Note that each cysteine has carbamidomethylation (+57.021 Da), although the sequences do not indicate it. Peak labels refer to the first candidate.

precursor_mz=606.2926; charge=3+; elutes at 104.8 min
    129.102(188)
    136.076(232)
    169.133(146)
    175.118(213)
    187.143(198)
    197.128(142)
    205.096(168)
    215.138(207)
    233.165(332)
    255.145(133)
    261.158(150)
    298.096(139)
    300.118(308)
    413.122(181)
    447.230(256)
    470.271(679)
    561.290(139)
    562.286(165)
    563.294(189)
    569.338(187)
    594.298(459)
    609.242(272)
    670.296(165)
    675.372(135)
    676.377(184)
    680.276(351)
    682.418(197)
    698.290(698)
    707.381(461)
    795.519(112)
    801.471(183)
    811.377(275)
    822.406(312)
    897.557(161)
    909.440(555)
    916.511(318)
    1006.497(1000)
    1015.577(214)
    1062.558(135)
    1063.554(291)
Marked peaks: 175.118 = y1+, 187.143 = internal LT-CO, 197.128 = internal LT-H2O, 215.138 = internal LT, 298.096 = b2+, 300.118 = internal PSD, 413.122 = b3+, 447.230 = y4+, 594.298 = y5+, 609.242 = b5-H2O+, 670.296 = a6+, 680.276 = b6-H2O+, 698.290 = b6+, 707.381 = y6+, 811.377 = b7+, 822.406 = y7+, 909.440 = y8+, 1006.497 = y9+
Best hit: HCDLTAIPSDLFANSR
Chance of being right: 0.99
Modifications: only the fixed ones
Calculated mass: 1815.8574 Da
Cleavages seen: 10 of 15
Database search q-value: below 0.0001
Protein: CPN2 (MEDL_22407, A0A8S3RJI7)
Residues: 209-224
Taxon: Mytilus edulis
Observed mass: 1815.856 Da
Likely also present: FLTLEADKTLLVPTPR (3+), giving 261.158 = b2+, 470.271 = y4+, 569.338 = y5+, 675.372 = b6+, 682.418 = y6+

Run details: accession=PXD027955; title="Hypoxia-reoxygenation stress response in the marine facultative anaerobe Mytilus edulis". Species of origin: Mytilus edulis. Sample details: material: digestive gland mitochondria; extract: phosphoprotein enrichment; treatment: normoxic control. Protease used: trypsin. Data acquired on Q Exactive.